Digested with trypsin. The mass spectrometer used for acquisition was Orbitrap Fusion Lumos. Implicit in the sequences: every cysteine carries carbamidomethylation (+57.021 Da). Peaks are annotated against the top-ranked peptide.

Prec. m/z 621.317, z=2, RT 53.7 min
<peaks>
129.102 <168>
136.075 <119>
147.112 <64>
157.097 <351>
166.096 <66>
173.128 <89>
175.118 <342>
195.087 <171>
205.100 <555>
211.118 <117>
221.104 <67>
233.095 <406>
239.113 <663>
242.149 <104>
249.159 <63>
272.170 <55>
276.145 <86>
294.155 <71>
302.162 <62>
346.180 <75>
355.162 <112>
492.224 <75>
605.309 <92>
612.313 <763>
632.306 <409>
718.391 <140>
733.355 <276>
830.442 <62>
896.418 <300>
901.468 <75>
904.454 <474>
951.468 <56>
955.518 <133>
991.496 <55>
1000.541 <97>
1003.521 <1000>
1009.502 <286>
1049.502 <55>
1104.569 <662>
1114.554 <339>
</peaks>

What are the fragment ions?
129.102 internal VG-CO | 157.097 internal VG | 175.118 y1 | 211.118 a2 | 221.104 b2-H2O | 239.113 b2 | 294.155 y5-H2O++ | 492.224 y4 | 605.309 y5 | 612.313 parent-H2O++ | 718.391 y6 | 904.454 y8 | 1003.521 y9 | 1049.502 b10-H2O | 1104.569 y10

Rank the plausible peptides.
HTVGELLMADR, 99%
Apparently also in the isolation window: TMLYTPQEMK/2 at m/z 621.30, with 147.112 y1 | 233.095 b2 | 346.180 b3 | 632.306 y5 | 733.355 y6 | 896.418 y7 | 1009.502 y8